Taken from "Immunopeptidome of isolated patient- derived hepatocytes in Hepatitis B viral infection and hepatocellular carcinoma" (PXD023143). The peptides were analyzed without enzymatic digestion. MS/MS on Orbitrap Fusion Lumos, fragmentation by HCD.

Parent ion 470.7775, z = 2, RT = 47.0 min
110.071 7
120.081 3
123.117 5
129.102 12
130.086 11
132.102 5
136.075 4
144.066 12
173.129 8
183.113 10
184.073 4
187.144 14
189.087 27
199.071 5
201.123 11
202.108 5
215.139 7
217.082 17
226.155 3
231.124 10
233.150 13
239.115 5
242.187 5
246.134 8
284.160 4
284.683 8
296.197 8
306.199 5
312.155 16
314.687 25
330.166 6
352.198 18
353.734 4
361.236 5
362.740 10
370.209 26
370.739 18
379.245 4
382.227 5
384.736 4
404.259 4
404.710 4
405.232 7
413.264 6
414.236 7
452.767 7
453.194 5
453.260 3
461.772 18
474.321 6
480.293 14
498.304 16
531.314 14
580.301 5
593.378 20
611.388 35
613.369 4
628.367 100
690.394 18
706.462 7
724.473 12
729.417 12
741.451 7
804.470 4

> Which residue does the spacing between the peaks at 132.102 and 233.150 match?
Observed 101.048, residue mass 101.048, matched to threonine (T).

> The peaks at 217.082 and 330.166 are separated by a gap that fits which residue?
The peaks are 113.084 apart, matching leucine or isoleucine (L/I) with residue mass 113.084.

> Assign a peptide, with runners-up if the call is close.
DTILKHTL [very strong]

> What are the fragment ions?
imm(H) 110.071, y1 132.102, a2 189.087, b2-H2O 199.071, y2-H2O 215.139, b2 217.082, y2 233.150, HT internal 239.115, LK internal 242.187, y5^2+ 306.199, b3-H2O 312.155, b3 330.166, y3-H2O 352.198, y6-H2O^2+ 353.734, y6^2+ 362.740, y3 370.209, LKH internal 379.245, y7-H2O^2+ 404.259, b7^2+ 405.232, y7^2+ 413.264, precursor-H2O^2+ 461.772, y4-H2O 480.293, y4 498.304, y5-H2O 593.378, y5 611.388, b6-H2O 690.394, y6-H2O 706.462, y6 724.473

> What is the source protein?
Zinc finger protein 41 (ZNF41, P51814), residues 235 to 242.

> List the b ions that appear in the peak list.
b2, b3 and b7.